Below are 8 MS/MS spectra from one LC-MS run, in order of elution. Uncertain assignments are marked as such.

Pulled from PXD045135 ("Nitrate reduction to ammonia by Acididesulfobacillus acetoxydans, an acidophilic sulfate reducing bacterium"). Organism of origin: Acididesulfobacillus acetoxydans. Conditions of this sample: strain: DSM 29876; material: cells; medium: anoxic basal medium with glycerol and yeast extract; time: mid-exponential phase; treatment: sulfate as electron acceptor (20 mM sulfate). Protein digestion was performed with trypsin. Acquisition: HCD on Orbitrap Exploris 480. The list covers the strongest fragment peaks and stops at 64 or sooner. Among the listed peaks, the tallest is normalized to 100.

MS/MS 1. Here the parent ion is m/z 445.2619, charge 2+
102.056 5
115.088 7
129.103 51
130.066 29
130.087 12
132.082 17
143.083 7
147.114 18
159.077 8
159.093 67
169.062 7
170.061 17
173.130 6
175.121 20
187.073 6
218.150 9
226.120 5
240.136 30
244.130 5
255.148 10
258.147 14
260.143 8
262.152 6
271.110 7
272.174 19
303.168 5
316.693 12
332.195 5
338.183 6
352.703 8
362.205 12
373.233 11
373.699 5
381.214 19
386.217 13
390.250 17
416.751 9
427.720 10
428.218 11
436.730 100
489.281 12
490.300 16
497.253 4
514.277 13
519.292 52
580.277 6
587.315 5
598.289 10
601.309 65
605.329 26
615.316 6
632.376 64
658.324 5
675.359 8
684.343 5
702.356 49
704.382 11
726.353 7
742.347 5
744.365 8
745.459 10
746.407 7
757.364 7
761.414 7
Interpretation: GSILEKSR
Match probability: 99%
Organism: Acididesulfobacillus acetoxydans
Fragment annotation: 632.376: y5+ | 519.292: y4+ | 240.136: b3-H2O+ | 175.121: y1+ | 390.250: y3+ | 258.147: b3+ | 316.693: y5++ | 373.233: y6++ | 745.459: y6+ | 416.751: y7++ | 262.152: y2+ | 102.056: imm E

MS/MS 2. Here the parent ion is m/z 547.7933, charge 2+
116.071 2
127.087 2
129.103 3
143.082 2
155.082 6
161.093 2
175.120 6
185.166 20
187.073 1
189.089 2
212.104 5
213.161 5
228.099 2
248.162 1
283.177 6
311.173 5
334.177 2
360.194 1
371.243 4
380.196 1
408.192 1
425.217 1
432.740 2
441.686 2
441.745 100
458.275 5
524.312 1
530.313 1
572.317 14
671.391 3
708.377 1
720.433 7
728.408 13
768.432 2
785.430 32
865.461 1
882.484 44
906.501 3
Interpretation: STGEPVYLTK
Match probability: 90%
Organism: Acididesulfobacillus acetoxydans
Fragment annotation: 720.433: y6+ | 906.501: y8+ | 129.103: y1-H2O+ | 161.093: a2+ | 189.089: b2+ | 228.099: b3-H2O+ | 524.312: y4+ | 248.162: y2+
Probably co-isolated: VIPGGVNSPVR (2+), giving 175.120: y1+ | 213.161: b2+ | 371.243: y3+ | 458.275: y4+ | 572.317: y5+ | 671.391: y6+ | 728.408: y7+ | 785.430: y8+ | 882.484: y9+

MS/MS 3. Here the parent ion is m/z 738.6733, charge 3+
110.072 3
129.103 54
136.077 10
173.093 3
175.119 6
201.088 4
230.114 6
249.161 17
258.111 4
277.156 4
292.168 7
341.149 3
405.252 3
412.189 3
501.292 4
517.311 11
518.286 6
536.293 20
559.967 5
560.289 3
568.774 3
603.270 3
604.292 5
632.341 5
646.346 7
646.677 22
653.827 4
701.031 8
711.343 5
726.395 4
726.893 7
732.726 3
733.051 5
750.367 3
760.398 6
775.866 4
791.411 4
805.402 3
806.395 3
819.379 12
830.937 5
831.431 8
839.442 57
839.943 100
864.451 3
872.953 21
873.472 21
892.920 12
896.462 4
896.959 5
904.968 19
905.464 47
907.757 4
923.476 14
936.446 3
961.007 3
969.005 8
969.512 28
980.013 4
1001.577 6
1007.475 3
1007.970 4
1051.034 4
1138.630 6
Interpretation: AETQFSEDVAPDDSRVYER
Match probability: 90%
Organism: Acididesulfobacillus acetoxydans
Fragment annotation: 819.379: y14++ | 892.920: y15++ | 136.077: imm Y | 175.119: y1+ | 604.292: y10++ | 711.343: y12++ | 201.088: b2+ | 775.866: y13++ | 653.827: y11++ | 1007.970: y17++ isotope | 173.093: a2+ | 568.774: y9++ | 1007.475: y17++ | 412.189: b4-H2O+
Probably co-isolated: LYKMPENAQHKLQDTLQR (3+), giving 277.156: b2+ | 405.252: b3+ | 517.311: y4+ | 536.293: b4+ | 632.341: y5+ | 760.398: y6+ | 1001.577: y8+

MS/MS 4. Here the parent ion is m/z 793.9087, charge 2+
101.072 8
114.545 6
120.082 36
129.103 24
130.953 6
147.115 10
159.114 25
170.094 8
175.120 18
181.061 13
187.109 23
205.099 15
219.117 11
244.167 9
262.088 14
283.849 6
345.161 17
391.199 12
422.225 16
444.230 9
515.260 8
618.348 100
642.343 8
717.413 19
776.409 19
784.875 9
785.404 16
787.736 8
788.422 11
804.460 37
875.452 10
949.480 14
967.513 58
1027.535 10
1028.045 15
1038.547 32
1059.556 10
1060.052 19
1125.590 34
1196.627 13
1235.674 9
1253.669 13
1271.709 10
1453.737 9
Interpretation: SVFGASAYSVPVSSTK
Match probability: 99%
Organism: Acididesulfobacillus acetoxydans
Fragment annotation: 618.348: y6+ | 967.513: y9+ | 804.460: y8+ | 120.082: imm F | 1125.590: y11+ | 1038.547: y10+ | 159.114: a2+ | 129.103: y1-H2O+ | 187.109: b2+ | 717.413: y7+ | 422.225: y4+ | 785.404: precursor-NH3++ | 205.099: int(FG) | 949.480: y9-H2O+ | 1196.627: y12+ | 391.199: b4+ | 147.115: y1+ | 444.230: b5-H2O+

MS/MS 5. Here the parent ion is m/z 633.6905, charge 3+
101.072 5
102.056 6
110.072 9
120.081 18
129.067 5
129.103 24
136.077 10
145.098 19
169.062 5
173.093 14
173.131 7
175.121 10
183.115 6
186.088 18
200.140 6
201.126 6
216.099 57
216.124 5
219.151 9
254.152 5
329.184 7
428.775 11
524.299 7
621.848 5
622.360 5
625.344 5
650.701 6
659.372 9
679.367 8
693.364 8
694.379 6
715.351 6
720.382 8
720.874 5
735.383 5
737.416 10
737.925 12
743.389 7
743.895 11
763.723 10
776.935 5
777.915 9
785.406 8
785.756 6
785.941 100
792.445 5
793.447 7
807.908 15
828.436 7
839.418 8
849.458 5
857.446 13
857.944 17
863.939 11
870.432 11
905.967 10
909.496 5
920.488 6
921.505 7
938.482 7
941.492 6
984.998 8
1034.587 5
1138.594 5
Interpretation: TNIPGVFAAGDIRTTPLR
Match probability: 90%
Organism: Acididesulfobacillus acetoxydans
Fragment annotation: 785.941: y15++ | 216.099: b2+ | 120.081: imm F | 737.925: y14++ isotope | 428.775: y7++ | 737.416: y14++ | 175.121: y1+ | 659.372: y12++ | 524.299: y15+++ | 329.184: b3+ | 1138.594: b12-H2O+ | 254.152: int(PGV) | 776.935: y15-H2O++

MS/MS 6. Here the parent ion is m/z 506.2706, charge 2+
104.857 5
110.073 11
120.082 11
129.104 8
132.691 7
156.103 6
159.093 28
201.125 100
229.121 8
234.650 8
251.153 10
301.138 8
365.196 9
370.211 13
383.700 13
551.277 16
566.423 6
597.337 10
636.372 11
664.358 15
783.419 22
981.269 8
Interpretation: DIWNLHLT
Match probability: 90%
Organism: Acididesulfobacillus acetoxydans
Fragment annotation: 201.125: a2+ | 159.093: imm W | 783.419: y6+ | 383.700: y6-NH3++ | 370.211: y3+ | 110.073: imm H | 597.337: y5+ | 251.153: int(LH) | 365.196: int(NLH) | 229.121: b2+

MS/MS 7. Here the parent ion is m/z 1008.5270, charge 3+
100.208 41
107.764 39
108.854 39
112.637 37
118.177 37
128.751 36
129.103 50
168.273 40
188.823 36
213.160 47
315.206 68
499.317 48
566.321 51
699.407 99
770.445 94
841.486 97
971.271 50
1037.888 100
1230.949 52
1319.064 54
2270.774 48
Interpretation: VLSSGKGIGFNAVTEAYEDMIAAGIVDPAK
Match probability: 60%
Fragment annotation: 699.407: y7+ | 841.486: y9+ | 770.445: y8+ | 315.206: y3+ | 566.321: b12++ | 129.103: y1-H2O+ | 213.160: b2+

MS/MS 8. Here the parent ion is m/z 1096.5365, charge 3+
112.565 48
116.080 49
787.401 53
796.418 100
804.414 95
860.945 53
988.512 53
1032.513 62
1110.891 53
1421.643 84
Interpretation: TGSSTGINKAAFLDNIEFMEEDIEEQTGLK
Match probability: 60%
Fragment annotation: 804.414: y7+ | 1421.643: y12+ | 1032.513: y9+ | 988.512: b11+ | 787.401: b16-NH3++